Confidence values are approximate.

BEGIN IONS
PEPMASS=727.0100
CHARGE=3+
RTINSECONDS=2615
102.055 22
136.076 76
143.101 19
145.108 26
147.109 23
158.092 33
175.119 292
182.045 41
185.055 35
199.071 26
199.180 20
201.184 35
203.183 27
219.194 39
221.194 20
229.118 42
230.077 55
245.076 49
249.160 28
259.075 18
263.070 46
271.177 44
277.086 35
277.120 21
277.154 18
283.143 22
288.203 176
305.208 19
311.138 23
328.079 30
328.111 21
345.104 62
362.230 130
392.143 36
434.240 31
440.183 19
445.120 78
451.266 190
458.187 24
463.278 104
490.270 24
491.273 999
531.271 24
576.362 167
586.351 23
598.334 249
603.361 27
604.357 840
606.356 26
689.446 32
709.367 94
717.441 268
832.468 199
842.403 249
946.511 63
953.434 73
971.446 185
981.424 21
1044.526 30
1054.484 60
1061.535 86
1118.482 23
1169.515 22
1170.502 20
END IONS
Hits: {"[+304.2054]-GEIIDNDM[+15.9949]EDEFYLR": 0.99}
Modifications: an iTRAQ 8-plex tag on the N-terminus and oxidation on M8; Calculated monoisotopic mass: 2178.0094 Da; Intensity explained: 90%; Backbone bonds with an ion: 13 of 14; Protein match: Beta-catenin-like protein 1 (Ctnnbl1, Q4V8K2); Neutral mass: 2178.008 Da; Residues whose order the peaks leave open: D10-E11
Interpreted peaks: 102.055 (imm. E), 136.076 (imm. Y), 158.092 (y1-17), 175.119 (y1), 229.118 (int(ID)), 230.077 (int(DN)), 245.076 (int(ED)), 249.160 (int(YL-28)), 259.075 (int(M[+15.9949]E-18)), 263.070 (int(DM[+15.9949])), 271.177 (y2-17), 277.086 (int(M[+15.9949]E)), 277.120 (int(EF)), 277.154 (int(YL)), 283.143 (int(FY-28)), 288.203 (y2), 305.208 (whole tag), 311.138 (int(FY)), 345.104 (int(DND)), 362.230 (b1), 392.143 (int(DEF)), 434.240 (y3-17), 440.183 (int(EFY)), 451.266 (y3), 458.187 (int(IDND)), 463.278 (a2), 491.273 (b2), 576.362 (a3), 586.351 (b3-18), 598.334 (y4), 604.357 (b3), 689.446 (a4), 709.367 (y5-18), 717.441 (b4), 832.468 (b5), 842.403 (y6), 946.511 (b6), 953.434 (y7-18), 971.446 (y7), 1044.526 (b7-17), 1054.484 (y8-64), 1061.535 (b7), 1118.482 (y8), 1169.515 (y9-64), 1170.502 (y9-64 iso1)

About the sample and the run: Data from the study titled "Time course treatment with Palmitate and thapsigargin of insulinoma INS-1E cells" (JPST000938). Sample source (organism): Rattus rattus. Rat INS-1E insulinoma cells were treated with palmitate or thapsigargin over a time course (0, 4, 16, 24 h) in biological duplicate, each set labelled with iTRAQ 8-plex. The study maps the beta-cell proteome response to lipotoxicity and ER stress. The sample: material: INS-1E insulinoma cells; strain: INS-1E. The digestion used trypsin. Acquisition: HCD on LTQ Orbitrap Velos.